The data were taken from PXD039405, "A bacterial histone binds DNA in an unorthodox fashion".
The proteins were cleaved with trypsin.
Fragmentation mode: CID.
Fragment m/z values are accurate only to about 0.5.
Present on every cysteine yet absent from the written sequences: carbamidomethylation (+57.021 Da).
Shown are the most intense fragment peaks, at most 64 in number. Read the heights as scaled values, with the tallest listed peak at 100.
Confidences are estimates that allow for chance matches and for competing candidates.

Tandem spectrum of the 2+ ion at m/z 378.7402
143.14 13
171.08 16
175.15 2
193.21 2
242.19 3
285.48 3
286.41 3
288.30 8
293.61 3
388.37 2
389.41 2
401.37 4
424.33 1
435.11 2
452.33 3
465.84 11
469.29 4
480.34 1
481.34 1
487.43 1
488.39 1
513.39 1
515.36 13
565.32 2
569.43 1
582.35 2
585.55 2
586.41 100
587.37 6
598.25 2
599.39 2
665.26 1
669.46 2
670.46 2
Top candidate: AVANLLR
Estimated probability: 99%
PTMs: none
Chemical formula: C33H61N11O9
Theoretical neutral mass: 755.4654 Da
Explained intensity: 77%
Bonds covered: 5 of 6
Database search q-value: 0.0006
Precursor neutral mass: 755.466 Da
Matched peaks: 586.41 = y5, 171.08 = b2, 515.36 = y4, 143.14 = a2, 288.30 = y2, 587.37 = y5+i, 401.37 = y3, 469.29 = b5, 242.19 = b3, 452.33 = b5-NH3, 175.15 = y1